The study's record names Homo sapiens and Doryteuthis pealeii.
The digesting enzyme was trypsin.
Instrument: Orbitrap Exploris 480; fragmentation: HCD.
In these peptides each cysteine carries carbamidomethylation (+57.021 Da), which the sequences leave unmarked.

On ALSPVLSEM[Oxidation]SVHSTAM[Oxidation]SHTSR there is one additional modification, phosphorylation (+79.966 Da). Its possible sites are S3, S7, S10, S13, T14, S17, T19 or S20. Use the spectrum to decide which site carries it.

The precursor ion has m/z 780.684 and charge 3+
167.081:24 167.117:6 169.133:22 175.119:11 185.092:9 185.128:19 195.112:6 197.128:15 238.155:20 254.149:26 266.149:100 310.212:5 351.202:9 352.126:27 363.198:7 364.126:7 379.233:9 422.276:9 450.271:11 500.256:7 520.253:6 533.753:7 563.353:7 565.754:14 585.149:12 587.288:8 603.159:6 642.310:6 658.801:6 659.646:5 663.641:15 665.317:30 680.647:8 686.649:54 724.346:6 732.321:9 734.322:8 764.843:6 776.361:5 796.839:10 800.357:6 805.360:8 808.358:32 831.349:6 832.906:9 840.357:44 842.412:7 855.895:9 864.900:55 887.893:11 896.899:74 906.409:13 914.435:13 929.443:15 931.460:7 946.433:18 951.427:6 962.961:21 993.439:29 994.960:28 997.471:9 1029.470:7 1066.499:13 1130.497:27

The observation of y15++ at 840.357, y16++ at 896.899 and y18++ at 994.960 is consistent with S3 and inconsistent with S7. For y15++ at 840.357, y16++ at 896.899 and y18++ at 994.960, S3 gives a match and placement on S10 gives none. The ion evidence from y15++ at 840.357, y16++ at 896.899 and y9 at 993.439 matches a modified S3 and not a modification on S13. S3 carries the modification: ALS[Phospho]PVLSEM[Oxidation]SVHSTAM[Oxidation]SHTSR.

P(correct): 99%
Explained peaks: [(167.117, "b2-H2O"), (169.133, "internal-PV-CO"), (175.119, "y1"), (185.128, "b2"), (197.128, "internal-PV"), (254.149, "b3-H3PO4"), (310.212, "internal-PVL"), (351.202, "b4-H3PO4"), (352.126, "b3"), (363.198, "y3"), (364.126, "internal-S[Phospho]PV"), (450.271, "b5-H3PO4"), (500.256, "y4"), (533.753, "y10-CH4SO++"), (563.353, "b6-H3PO4"), (565.754, "y10++"), (587.288, "y5"), (658.801, "y12++"), (663.641, "y18+++"), (732.321, "y13++"), (734.322, "y6"), (764.843, "y14-CH4SO++"), (796.839, "y14++"), (805.360, "y7"), (808.358, "y15-CH4SO++"), (831.349, "y15-H2O++"), (840.357, "y15++"), (842.412, "y8-CH4SO"), (864.900, "y16-CH4SO++"), (887.893, "y16-H2O++"), (896.899, "y16++"), (906.409, "y8"), (914.435, "y17-CH4SO++"), (929.443, "y9-CH4SO"), (946.433, "y17++"), (962.961, "y18-CH4SO++"), (993.439, "y9"), (994.960, "y18++"), (1029.470, "y19-H3PO4++"), (1066.499, "y10-CH4SO"), (1130.497, "y10")]